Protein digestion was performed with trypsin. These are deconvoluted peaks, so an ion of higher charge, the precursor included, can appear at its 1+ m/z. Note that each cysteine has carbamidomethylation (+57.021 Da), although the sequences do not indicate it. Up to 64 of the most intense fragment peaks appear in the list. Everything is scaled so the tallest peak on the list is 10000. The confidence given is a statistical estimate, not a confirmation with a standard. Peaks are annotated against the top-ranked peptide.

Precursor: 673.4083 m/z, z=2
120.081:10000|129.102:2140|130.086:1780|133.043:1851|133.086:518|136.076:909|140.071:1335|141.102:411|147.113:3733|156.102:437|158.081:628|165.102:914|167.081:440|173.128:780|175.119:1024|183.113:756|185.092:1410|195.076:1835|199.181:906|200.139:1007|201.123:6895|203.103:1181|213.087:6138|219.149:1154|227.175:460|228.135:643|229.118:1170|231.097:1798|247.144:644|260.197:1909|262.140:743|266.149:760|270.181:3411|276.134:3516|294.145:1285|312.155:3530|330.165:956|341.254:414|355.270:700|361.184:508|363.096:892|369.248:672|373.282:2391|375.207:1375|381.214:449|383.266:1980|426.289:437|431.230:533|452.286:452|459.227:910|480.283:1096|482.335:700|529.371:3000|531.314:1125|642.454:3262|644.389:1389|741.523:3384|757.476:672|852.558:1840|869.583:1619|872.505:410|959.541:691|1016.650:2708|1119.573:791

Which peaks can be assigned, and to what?
147.113 → y1
260.197 → y2
373.282 → y3
529.371 → y5
642.454 → y6
741.523 → y7
869.583 → y8
1016.650 → y9
231.097 → b2
330.165 → b3
129.102 → y1-H2O
130.086 → y1-NH3
355.270 → y3-H2O
852.558 → y8-NH3
213.087 → b2-H2O
312.155 → b3-H2O
459.227 → b4-H2O
203.103 → a2
173.128 → internal TV-CO
183.113 → internal TV-H2O
199.181 → internal LI-CO
200.139 → internal QV-CO
201.123 → internal TV
219.149 → internal VF-CO
227.175 → internal LI
228.135 → internal QV
247.144 → internal VF
270.181 → internal VLG
276.134 → internal FQ
369.248 → internal VLGV
383.266 → internal LGVL
120.081 → imm(F)

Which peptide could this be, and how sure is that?
ETVFQVLGVLIK (confidence 99%)

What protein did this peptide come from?
SFRICE_005766 (SFRICE_005766, A0A2H1W582, Spodoptera frugiperda), residues 216 to 227; number of other genes with the same peptide: 2.